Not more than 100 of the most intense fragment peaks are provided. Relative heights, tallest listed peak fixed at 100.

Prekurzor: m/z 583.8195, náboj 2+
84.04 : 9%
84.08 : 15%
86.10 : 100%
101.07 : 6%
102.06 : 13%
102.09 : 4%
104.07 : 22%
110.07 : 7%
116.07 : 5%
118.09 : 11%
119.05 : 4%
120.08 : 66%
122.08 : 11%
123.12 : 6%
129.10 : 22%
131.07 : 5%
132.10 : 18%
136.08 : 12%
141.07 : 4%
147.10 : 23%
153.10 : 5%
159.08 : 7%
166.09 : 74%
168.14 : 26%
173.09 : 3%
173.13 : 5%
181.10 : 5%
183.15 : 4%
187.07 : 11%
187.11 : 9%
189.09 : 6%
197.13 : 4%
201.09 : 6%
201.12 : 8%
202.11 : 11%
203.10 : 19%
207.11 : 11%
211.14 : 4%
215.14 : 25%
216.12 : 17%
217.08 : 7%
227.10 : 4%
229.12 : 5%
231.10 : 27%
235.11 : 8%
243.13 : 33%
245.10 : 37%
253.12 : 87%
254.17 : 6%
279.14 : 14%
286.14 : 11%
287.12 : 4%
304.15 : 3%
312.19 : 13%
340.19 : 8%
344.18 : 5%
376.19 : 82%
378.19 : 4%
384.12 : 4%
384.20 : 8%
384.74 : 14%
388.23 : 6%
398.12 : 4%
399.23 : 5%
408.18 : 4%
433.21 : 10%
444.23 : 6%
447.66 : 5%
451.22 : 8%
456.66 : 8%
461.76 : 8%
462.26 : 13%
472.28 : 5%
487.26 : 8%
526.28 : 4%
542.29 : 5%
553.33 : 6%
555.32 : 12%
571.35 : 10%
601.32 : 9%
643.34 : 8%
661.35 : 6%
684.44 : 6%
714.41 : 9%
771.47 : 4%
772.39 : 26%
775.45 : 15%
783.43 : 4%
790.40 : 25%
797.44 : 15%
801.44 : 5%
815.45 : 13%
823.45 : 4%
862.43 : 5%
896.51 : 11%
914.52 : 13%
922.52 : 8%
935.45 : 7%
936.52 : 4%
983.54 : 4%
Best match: TEIKEITVSF
How sure: firm
Other contenders: n/a
Modifications: none; Chemical formula: C53H87N11O18; Share of listed intensity explained: 38%; Bond coverage: 8 of 9; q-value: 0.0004; Protein: Hyaluronan mediated motility receptor (HMMR, O75330); Protein positions: 524-533; Species: Homo sapiens; Order not shown by the fragments: T1-E2
Labelled peaks:
y1 166.09
y2 253.12
y7 823.45
b2 231.10
b3 344.18
b4 472.28
b5 601.32
b6 714.41
b7 815.45
b8 914.52
y2-H2O 235.11
b7-H2O 797.44
b7-H2O++ 399.23
b8-H2O 896.51
b9-H2O 983.54
a2 203.10
imm. E-H2O 84.04
imm. K-NH3 84.08
imm. L/I 86.10
imm. E 102.06
imm. F 120.08

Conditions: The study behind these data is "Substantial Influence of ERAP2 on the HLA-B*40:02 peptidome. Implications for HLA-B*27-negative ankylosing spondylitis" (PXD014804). The sample was sourced from Homo sapiens. Sample conditions: strain: HMy2.C1R transfected with HLA-B*40:02; material: B lymphoblastoid cells; extract: HLA class I-bound peptides (W6/32 immunoaffinity, acid elution). No protease was added before measurement. The measurements used Q Exactive as the mass spectrometer and HCD for fragmentation.